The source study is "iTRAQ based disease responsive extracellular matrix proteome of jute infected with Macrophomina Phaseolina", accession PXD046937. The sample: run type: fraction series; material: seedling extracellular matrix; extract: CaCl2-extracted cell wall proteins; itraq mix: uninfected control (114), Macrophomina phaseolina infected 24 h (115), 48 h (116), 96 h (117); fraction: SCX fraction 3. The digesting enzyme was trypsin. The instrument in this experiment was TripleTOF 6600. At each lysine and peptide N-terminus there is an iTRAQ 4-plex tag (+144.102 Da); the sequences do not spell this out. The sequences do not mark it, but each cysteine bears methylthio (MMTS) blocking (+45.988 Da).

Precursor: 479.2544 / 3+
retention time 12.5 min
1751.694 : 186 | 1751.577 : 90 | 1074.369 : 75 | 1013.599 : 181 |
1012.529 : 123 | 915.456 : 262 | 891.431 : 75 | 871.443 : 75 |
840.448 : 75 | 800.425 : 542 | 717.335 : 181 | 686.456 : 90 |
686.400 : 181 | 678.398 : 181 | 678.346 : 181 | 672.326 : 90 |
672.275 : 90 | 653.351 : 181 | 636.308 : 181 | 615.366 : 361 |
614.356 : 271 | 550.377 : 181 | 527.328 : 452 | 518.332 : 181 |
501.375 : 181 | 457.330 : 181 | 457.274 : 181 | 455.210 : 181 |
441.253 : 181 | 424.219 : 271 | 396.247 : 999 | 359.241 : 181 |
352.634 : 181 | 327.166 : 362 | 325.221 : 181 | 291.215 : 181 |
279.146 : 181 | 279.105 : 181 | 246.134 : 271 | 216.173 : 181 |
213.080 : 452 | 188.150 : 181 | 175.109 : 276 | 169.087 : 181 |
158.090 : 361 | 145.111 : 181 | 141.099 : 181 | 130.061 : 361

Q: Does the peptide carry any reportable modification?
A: No, nothing to report.

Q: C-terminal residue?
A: That is arginine (R).

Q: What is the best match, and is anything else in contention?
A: AAHPDWSPAAIR
Match probability: 0.99

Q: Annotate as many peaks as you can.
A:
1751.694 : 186 unassigned | 1751.577 : 90 unassigned | 1074.369 : 75 unassigned | 1013.599 : 181 unassigned |
1012.529 : 123 y9 | 915.456 : 262 y8 | 891.431 : 75 b7-H2O | 871.443 : 75 unassigned |
840.448 : 75 unassigned | 800.425 : 542 y7 | 717.335 : 181 unassigned | 686.456 : 90 unassigned |
686.400 : 181 unassigned | 678.398 : 181 unassigned | 678.346 : 181 unassigned | 672.326 : 90 unassigned |
672.275 : 90 unassigned | 653.351 : 181 unassigned | 636.308 : 181 b5 | 615.366 : 361 unassigned |
614.356 : 271 y6 | 550.377 : 181 unassigned | 527.328 : 452 y5 | 518.332 : 181 unassigned |
501.375 : 181 unassigned | 457.330 : 181 unassigned | 457.274 : 181 unassigned | 455.210 : 181 b7²⁺ |
441.253 : 181 unassigned | 424.219 : 271 unassigned | 396.247 : 999 a3 | 359.241 : 181 y3 |
352.634 : 181 unassigned | 327.166 : 362 internal SPAA | 325.221 : 181 unassigned | 291.215 : 181 unassigned |
279.146 : 181 unassigned | 279.105 : 181 unassigned | 246.134 : 271 unassigned | 216.173 : 181 unassigned |
213.080 : 452 unassigned | 188.150 : 181 a1 | 175.109 : 276 unassigned | 169.087 : 181 unassigned |
158.090 : 361 y1-NH3 | 145.111 : 181 unassigned | 141.099 : 181 unassigned | 130.061 : 361 unassigned

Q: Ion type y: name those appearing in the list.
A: y3, y5, y6, y7, y8 and y9.